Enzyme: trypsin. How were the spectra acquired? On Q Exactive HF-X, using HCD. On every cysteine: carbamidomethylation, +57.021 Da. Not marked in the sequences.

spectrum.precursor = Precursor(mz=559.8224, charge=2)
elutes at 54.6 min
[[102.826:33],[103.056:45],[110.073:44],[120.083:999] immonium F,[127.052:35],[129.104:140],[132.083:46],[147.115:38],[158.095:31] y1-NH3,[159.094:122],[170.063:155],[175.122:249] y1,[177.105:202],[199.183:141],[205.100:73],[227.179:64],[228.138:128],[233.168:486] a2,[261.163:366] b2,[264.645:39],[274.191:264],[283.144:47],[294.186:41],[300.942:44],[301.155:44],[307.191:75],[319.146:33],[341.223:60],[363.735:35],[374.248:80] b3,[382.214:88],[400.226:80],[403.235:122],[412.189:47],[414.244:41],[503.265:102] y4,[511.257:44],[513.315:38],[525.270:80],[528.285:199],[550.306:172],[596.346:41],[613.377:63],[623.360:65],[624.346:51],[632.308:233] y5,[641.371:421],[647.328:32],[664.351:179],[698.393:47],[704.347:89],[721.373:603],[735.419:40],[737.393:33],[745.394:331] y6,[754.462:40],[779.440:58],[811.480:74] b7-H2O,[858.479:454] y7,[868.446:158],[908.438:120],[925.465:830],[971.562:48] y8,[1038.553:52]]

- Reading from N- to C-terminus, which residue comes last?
  The residue is arginine (R).

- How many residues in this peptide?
  Residues: 9.

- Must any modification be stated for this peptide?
  No, none.

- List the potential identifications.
  1) FLLLENVDR - 99%
Likely also present: GDKVQLIGFGNFEVR [z=3] - y2 274.19, b3 301.16, b4 400.23, y3 403.24, b5 528.29, y4 550.31, b6 641.37, y5 664.35, y6 721.37, y7 868.45, y8 925.47, y9 1038.55